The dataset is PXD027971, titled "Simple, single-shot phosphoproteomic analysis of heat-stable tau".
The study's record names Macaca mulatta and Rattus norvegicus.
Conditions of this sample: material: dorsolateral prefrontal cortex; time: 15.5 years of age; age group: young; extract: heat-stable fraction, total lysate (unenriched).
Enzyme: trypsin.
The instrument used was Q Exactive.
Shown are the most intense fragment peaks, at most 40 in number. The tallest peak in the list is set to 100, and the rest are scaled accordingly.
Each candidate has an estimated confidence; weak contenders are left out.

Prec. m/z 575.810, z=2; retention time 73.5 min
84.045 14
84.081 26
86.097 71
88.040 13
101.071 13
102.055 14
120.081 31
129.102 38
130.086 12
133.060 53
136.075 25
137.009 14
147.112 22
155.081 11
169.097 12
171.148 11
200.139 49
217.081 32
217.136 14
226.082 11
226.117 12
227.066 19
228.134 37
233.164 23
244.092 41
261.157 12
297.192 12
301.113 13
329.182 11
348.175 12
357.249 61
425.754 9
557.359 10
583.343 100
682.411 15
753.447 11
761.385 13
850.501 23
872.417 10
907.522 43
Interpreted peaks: [(147.112, "y1"), (357.249, "y3"), (583.343, "y5"), (682.411, "y6"), (753.447, "y7"), (850.501, "y8"), (425.754, "y8++"), (907.522, "y9"), (244.092, "b2"), (301.113, "b3"), (129.102, "y1-H2O"), (130.086, "y1-NH3"), (226.082, "b2-H2O"), (227.066, "b2-NH3"), (88.040, "a1"), (155.081, "GP internal"), (169.097, "PA internal"), (226.117, "GPA internal"), (84.045, "imm. E-H2O"), (84.081, "imm. K-NH3"), (86.097, "imm. L/I"), (101.071, "imm. Q"), (102.055, "imm. E")]
Peptide call: DQGPAVPEPLK
How sure: 99%
Formula: C51H83N13O17; Theoretical neutral mass: 1149.6030 Da; Intensity explained: 62%; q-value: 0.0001; Precursor neutral mass: 1149.605 Da; Order taken from the database: D1-Q2, P7-E8, P9-L10